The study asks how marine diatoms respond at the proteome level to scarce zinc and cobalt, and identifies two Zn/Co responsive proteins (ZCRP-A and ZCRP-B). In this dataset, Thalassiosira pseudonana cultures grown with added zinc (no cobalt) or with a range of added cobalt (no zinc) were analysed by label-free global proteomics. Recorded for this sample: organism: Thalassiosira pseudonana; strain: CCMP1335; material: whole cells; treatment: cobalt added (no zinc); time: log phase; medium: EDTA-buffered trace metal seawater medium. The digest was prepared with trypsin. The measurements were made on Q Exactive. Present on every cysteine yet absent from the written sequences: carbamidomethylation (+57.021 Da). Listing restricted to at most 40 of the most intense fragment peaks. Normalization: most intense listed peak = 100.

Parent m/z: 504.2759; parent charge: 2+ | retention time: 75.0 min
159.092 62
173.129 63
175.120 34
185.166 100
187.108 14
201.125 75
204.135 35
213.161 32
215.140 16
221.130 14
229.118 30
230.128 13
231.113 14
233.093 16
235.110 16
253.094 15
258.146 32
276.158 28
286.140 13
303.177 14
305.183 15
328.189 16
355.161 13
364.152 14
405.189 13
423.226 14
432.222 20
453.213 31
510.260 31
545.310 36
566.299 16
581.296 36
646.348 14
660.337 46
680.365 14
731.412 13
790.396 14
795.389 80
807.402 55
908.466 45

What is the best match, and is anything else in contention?
VLDVASFEK - very high, 99%

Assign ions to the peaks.
185.166	a2
213.161	b2
258.146	y2-H2O
276.158	y2
286.140	DVA internal
328.189	b3
364.152	SFE internal
423.226	y3
510.260	y4
581.296	y5
680.365	y6
795.389	y7

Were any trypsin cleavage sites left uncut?
Missed cleavages: none.

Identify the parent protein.
Large ribosomal subunit protein eL22 (RL22, B8C5H1, Thalassiosira pseudonana), residues 26 to 34; the same sequence is also encoded elsewhere (other genes: 1).

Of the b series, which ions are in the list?
b2 and b3.